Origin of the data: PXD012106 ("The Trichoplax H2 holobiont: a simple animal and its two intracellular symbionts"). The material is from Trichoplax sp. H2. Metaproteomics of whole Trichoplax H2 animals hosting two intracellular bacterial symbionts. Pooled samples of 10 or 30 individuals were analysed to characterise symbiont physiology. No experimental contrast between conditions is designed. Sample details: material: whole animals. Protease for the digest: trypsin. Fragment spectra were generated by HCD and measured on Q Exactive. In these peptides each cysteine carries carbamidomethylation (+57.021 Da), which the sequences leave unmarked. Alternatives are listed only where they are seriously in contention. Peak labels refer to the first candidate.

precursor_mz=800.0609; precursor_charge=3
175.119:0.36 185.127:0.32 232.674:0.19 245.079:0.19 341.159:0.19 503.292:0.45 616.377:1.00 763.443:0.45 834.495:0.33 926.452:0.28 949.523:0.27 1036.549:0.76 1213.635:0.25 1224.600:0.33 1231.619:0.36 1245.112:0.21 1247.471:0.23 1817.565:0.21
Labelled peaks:
mz,ion
175.119,y1
503.292,y4
616.377,y5
763.443,y6
834.495,y7
949.523,y8
1036.549,y9
1224.600,y11
185.127,b2
926.452,b11
1231.619,b14
Matches:
1. ALAGGGGVDVEFTGMSDAFIQTVR (0.90)
Elemental formula: C104H164N28O35S | Bonds covered: 11 of 23 | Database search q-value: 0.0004 | Protein: Solute carrier family 25 member 43 (TRIADDRAFT_36034, B3RW99) | Residues: 237-260 | Neutral mass: 2397.161 Da